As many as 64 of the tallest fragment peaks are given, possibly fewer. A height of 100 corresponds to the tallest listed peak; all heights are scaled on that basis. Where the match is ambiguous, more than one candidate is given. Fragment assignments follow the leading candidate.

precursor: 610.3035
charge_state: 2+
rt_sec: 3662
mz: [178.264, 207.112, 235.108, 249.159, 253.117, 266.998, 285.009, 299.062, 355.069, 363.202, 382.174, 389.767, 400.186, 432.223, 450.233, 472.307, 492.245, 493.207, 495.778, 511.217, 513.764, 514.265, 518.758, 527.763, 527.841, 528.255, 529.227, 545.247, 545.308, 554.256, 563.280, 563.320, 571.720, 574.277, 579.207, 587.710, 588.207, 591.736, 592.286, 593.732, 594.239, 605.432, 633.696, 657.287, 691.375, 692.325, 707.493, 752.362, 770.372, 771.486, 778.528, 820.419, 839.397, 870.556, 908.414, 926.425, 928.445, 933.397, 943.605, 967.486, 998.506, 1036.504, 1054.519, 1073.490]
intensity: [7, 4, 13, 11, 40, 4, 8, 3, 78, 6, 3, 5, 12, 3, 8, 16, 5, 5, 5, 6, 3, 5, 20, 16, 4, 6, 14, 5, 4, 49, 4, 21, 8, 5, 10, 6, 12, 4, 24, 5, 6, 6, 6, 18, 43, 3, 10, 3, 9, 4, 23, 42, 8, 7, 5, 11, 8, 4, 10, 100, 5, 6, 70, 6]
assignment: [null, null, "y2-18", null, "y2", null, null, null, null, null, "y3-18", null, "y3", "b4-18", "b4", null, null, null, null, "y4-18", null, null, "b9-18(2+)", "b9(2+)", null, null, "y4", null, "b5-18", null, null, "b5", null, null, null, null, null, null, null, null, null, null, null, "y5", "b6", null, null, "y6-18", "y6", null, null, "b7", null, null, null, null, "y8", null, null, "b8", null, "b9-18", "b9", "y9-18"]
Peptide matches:
  KYGTLQEFSF (confidence 0.99)
Modified residues: none | Elemental formula: C58H82N12O17 | Calculated monoisotopic mass: 1218.5921 Da | Error: +0.3 ppm | Intensity explained: 53% | Backbone bonds with an ion: 7 of 9 | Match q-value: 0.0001 | Measured neutral mass: 1218.592 Da

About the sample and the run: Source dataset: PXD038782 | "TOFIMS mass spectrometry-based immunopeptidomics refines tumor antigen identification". Species of origin: Homo sapiens. Conditions of this sample: extract: HLA ligand immunoaffinity purification; method: Orbitrap Fusion Lumos DDA. Enzyme: none (no digestion step). Fragmentation type: CID.